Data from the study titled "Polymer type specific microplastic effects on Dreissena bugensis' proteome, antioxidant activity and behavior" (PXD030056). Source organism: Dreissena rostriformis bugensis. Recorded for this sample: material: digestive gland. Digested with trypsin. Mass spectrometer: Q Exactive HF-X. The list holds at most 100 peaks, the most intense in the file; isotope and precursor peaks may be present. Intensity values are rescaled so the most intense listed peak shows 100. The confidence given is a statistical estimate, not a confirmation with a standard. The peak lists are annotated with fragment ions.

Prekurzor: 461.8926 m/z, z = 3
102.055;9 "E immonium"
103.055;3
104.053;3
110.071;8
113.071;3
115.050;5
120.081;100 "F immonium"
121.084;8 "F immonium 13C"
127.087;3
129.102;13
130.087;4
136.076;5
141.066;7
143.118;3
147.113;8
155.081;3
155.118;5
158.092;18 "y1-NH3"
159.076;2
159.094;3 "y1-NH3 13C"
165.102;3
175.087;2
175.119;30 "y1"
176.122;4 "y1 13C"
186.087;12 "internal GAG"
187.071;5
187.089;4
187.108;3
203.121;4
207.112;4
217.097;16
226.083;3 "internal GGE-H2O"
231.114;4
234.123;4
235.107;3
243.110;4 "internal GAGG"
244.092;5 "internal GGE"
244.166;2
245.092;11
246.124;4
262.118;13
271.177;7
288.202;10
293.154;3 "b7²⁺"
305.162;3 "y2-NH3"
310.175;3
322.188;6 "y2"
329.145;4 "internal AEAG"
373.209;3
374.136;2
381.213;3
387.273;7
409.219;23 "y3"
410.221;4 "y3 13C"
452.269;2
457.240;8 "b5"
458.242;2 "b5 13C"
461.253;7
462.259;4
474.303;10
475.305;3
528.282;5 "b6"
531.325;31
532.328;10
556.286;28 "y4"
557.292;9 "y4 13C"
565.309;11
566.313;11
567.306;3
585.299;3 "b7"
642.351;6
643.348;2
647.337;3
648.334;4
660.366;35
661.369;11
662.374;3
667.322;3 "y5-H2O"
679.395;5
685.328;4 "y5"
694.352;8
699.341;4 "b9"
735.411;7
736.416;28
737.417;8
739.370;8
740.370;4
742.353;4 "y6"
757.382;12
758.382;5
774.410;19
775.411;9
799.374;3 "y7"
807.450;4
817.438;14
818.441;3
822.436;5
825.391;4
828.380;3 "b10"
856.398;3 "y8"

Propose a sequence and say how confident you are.
#1 KAEAGAGGGEFSFR, probability 99%
Likely also present: FNEGSVIR, 2+, precursor 461.24. Ions: 262.12 b2 | 288.20 y2 | 387.27 y3 | 474.30 y4 | 531.33 y5 | 660.37 y6 | 774.41 y7